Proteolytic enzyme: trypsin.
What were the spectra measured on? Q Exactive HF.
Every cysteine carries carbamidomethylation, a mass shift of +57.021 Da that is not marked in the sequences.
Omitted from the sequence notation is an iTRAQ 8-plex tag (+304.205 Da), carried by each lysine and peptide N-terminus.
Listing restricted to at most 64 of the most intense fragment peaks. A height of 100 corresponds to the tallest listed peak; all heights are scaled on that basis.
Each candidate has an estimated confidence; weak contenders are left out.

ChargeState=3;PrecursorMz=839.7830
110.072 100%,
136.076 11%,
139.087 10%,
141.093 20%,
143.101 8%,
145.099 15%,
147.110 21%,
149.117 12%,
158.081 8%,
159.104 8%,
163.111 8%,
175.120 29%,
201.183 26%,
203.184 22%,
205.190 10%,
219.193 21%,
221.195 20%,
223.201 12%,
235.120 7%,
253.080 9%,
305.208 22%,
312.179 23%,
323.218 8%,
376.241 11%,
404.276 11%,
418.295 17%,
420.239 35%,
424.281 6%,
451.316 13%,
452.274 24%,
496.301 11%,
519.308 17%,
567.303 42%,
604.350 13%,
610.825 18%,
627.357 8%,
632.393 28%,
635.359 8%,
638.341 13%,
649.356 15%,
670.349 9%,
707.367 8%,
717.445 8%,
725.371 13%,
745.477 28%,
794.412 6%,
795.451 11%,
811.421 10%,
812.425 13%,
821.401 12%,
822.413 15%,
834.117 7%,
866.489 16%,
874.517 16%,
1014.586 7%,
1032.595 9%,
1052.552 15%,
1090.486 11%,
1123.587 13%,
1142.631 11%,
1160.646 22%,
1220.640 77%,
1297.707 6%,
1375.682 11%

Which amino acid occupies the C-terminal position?
Arginine, written R.

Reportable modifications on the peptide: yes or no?
Nope.

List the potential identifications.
{"DVLIEGTQHPAGEAGLEAIHR": 0.99}

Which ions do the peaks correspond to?
175.12,y_1
312.18,y_2
496.30,y_4
795.45,y_7
866.49,y_8
1052.55,y_10
1123.59,y_11
1220.64,y_12
610.83,y_12^2
822.41,y_16^2
420.24,b_1
519.31,b_2
632.39,b_3
745.48,b_4
874.52,b_5
1032.60,b_7
1160.65,b_8
1297.71,b_9
649.36,b_9^2
670.35,y_13-H2O^2
1014.59,b_7-H2O
1142.63,b_8-H2O
834.12,p-NH3^3
235.12,int(HP)
110.07,H immonium

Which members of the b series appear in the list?
b1, b2, b3, b4, b5, b7, b8 and b9.

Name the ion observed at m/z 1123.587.
The ion y_11 gives the peak at m/z 1123.587; it corresponds to the last 11 residues (AGEAGLEAIHR), charge 1+.

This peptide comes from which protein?
I-connectin (C7M84_016128, A0A423SNX9), residues 127 to 147.